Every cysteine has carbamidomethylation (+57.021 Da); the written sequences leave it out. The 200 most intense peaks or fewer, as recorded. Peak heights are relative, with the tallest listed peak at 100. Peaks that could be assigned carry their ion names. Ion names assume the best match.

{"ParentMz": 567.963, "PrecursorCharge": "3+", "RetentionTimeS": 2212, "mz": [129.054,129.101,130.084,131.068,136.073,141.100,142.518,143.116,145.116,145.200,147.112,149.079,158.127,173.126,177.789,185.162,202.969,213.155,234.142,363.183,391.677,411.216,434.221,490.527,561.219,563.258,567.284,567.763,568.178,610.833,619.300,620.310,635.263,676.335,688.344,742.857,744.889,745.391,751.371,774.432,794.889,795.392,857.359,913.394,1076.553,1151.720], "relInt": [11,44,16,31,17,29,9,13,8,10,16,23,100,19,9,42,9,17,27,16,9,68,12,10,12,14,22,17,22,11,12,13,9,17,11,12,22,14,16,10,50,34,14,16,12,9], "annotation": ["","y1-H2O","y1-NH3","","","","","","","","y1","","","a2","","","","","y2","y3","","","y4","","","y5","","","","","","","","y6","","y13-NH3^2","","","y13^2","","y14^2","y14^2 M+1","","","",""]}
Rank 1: ISQDRLNQALEAESK (0.99)
Elemental formula: C70H120N22O27; Bonds covered: 8 of 14; Order taken from the database: Q3-A9

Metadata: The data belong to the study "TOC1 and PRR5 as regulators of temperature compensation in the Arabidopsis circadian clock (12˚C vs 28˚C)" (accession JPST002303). This sample is of Arabidopsis thaliana origin. Protease: trypsin. Data were collected with HCD fragmentation on Orbitrap Exploris 480.